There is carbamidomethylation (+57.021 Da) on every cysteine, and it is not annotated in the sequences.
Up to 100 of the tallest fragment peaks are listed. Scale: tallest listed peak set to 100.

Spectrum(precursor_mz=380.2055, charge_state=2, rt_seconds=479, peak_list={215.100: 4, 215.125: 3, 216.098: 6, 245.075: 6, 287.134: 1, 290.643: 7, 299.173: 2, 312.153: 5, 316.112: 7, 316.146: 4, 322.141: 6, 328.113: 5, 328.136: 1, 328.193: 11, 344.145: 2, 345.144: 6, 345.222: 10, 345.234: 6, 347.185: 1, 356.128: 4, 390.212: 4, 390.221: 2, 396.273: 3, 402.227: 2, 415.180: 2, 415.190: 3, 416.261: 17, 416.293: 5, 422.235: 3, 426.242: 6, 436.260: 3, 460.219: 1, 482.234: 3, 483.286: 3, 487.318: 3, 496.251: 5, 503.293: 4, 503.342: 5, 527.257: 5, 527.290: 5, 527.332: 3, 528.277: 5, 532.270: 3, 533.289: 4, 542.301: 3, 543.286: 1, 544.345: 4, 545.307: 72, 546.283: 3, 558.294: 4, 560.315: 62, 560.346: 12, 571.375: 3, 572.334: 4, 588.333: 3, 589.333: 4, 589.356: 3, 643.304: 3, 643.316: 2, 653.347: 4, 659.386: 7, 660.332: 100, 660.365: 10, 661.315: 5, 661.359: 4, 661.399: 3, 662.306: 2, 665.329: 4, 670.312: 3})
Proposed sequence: VDEALGR, good
Source protein: Carbonic anhydrase 9 (CA9, Q16790); Species: Homo sapiens
Peak assignments:
m/z 215.100: b2
m/z 245.075: int. DE
m/z 316.112: int. DEA
m/z 316.146: a3
m/z 328.193: y3-NH3
m/z 344.145: b3
m/z 345.222: y3
m/z 415.180: b4
m/z 416.261: y4
m/z 527.290: y5-H2O
m/z 528.277: b5
m/z 545.307: y5
m/z 643.304: y6-NH3
m/z 660.332: y6

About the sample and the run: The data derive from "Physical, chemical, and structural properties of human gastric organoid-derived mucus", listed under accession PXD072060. Organisms in this study: Homo sapiens and Sus scrofa domesticus. Peptides were produced with trypsin as the protease. The measurements were made on Bruker Daltonics timsTOF series.